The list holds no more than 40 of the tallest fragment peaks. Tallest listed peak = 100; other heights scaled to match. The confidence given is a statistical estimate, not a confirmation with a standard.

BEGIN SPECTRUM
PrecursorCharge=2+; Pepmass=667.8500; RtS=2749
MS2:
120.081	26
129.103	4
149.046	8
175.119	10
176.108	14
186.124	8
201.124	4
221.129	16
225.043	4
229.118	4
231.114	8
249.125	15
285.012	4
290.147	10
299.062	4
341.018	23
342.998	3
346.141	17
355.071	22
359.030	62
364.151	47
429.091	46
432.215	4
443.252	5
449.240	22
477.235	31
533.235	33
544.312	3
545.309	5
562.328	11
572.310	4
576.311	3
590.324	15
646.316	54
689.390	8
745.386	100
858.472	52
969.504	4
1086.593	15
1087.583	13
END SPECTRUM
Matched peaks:
mz,ion
745.386,y6
646.316,y5
858.472,y7
364.151,b3
533.235,y4
477.235,b4
120.081,Imm-F
449.240,a4
346.141,b3-H2O
221.129,a2
1086.593,y9
590.324,b5
249.125,b2
562.328,a5
175.119,y1
290.147,y2
689.390,b6
231.114,b2-H2O
443.252,internal-TDLI
201.124,internal-DL-CO
572.310,b5-H2O
229.118,internal-DL
Best match: FTDLIVINEDR
P(correct): 90%
Not ruled out: nothing close
Molecular formula: C59H95N15O20
Theoretical neutral mass: 1333.6878 Da
Protein's organism: Homo sapiens
Observed mass: 1333.685 Da

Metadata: The sample was taken from Homo sapiens. The spectra were recorded with HCD fragmentation.